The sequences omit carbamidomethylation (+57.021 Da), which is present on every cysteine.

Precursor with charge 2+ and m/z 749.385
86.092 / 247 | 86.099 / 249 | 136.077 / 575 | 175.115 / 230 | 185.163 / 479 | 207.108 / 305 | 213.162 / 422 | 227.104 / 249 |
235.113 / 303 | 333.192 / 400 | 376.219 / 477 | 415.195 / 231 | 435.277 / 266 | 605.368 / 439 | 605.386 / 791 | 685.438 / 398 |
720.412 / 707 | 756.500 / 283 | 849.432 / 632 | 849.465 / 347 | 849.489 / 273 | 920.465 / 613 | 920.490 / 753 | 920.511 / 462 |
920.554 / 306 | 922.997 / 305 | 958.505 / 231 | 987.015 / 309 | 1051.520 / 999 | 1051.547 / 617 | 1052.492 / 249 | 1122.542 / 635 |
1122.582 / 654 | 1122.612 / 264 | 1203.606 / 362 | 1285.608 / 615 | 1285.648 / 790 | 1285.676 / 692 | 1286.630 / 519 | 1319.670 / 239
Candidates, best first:
  VIYAMAEDGLLFR, 99%
Chemical formula: C69H108N16O19S
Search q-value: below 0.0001
From protein: Cationic amino acid transporter 3 (SLC7A3, Q8WY07)
Neutral mass: 1496.755 Da
Fragment ions: {"imm L/I": 86.099, "imm Y": 136.077, "a_2": 185.163, "b_2": 213.162, "b_3": 376.219, "y_3": 435.277, "y_5": 605.386, "y_6": 720.412, "y_7": 849.432, "y_8": 920.490, "y_9": 1051.520, "y_10": 1122.542, "y_11": 1285.608}

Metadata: Species of origin: Homo sapiens. Sample conditions: material: induced pluripotent stem cells; strain: 32R1-P32. Protease for the digest: trypsin. The instrument in this experiment was TripleTOF 5600.